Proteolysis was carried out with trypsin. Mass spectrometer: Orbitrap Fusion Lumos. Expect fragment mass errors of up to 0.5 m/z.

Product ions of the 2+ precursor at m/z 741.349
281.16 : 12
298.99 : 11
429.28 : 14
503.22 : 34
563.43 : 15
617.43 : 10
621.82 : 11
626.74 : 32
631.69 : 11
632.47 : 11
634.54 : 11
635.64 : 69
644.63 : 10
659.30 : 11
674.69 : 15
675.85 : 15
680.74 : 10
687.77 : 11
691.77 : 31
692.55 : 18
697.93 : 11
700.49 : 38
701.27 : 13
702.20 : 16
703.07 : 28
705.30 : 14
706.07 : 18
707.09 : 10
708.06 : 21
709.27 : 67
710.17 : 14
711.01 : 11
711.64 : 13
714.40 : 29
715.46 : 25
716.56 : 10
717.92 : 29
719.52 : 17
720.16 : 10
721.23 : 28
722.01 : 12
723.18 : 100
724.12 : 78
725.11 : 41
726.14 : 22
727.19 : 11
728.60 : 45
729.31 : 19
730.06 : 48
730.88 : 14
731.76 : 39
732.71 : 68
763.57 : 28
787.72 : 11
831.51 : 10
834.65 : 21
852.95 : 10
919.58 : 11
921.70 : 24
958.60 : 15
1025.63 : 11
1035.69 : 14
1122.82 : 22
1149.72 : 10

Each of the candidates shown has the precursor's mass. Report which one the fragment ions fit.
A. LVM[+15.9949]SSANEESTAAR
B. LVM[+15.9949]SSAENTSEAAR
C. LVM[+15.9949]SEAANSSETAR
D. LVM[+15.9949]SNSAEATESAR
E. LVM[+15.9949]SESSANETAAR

Answer: D

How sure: 99%
Annotation: b(4)-H2O (429.28); y(5) (563.43); y(6)-NH3 (617.43); y(6) (634.54); y(12)++ (635.64); b(7) (719.52); p-H2O++ (732.71); y(7) (763.57); b(8)-NH3 (831.51); y(8) (834.65); b(9) (919.58); y(9) (921.70); y(10) (1035.69); y(11) (1122.82); b(11) (1149.72)